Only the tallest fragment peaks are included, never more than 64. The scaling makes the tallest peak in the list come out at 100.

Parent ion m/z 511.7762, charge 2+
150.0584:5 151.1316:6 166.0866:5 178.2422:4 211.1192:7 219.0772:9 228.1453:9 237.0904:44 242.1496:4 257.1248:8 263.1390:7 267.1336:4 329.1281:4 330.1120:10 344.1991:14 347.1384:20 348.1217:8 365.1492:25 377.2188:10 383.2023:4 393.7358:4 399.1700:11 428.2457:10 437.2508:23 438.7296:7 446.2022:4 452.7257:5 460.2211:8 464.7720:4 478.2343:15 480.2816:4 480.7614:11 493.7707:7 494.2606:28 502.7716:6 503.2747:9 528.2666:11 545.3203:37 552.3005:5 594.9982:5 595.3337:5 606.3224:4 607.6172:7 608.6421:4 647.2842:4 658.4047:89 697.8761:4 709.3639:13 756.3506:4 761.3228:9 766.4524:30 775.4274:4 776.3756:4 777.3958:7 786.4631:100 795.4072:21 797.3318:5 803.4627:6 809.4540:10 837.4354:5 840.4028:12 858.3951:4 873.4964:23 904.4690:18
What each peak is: 786.4631 is b7, 658.4047 is b6, 237.0904 is y2, 545.3203 is b5, 365.1492 is y3, 437.2508 is b8^2, 873.4964 is b8, 795.4072 is y7, 347.1384 is y3-H2O, 478.2343 is y4, 428.2457 is b8-H2O^2, 219.0772 is y2-H2O, 228.1453 is b2, 348.1217 is y3-NH3, 460.2211 is y4-H2O, 211.1192 is b2-NH3, 777.3958 is y7-H2O, 502.7716 is prec-H2O^2, 150.0584 is y1, 242.1496 is IQ internal, 393.7358 is b7^2
ID: ARFGLIQSM
Probability correct: 99%
Next best: -
Formula: C45H75N13O12S
Calculated mass: 1021.5379 Da
Protein: IST1 homolog (IST1, P53990)
Position in protein: 81-89
Precursor neutral mass: 1021.538 Da

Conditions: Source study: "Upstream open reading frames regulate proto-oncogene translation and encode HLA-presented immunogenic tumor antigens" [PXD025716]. Sampled organism(s): Homo sapiens. Experimental condition: material: CD34-enriched hematopoietic progenitor cells from mobilized blood; clinical group: benign (no hematological malignancy); extract: HLA class I peptides (W6/32 immunoaffinity); method: nano-LC-MS/MS, Orbitrap Fusion Lumos, CID, positive. Protease treatment was omitted before the peptides were measured. The peptide ions were fragmented by CID.